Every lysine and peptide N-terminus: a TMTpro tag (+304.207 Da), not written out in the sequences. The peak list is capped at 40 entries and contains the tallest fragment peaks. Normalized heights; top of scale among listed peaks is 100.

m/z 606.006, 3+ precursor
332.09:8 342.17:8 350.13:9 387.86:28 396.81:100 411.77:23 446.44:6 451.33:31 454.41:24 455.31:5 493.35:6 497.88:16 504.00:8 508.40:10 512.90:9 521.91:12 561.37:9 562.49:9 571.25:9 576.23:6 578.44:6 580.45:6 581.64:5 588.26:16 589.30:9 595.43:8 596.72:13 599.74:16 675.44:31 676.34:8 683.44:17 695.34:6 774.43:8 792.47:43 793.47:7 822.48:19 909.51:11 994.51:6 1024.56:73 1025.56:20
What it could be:
1. TVAVFSDPDEK: 99%
Modified residues: only the fixed ones; Cleavages seen: 8 of 10; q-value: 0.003
Identified fragments: {"y4++": 396.81, "b5++": 411.77, "b6-H2O++": 446.44, "y1": 451.33, "y5++": 454.41, "y6++": 497.88, "b7-H2O++": 504.00, "b7++": 512.90, "b8++": 561.37, "y7-H2O++ or y2-H2O": 562.49, "y7++": 571.25, "b3": 576.23, "y2": 580.45, "b4": 675.44, "b4 13C": 676.34, "b10++": 683.44, "y3": 695.34, "y4-H2O": 774.43, "y4": 792.47, "y4 13C": 793.47, "b5": 822.48, "b6": 909.51, "y6": 994.51, "b7": 1024.56, "b7 13C": 1025.56}

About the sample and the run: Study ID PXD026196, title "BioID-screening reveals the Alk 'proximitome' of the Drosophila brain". The analysed material came from Drosophila melanogaster. The sample: material: larval brain; extract: streptavidin pull-down of biotinylated proteins. For digestion, trypsin was used. Setup: Orbitrap Fusion Lumos, CID. Fragment masses are of low resolution, good to about 0.5 m/z.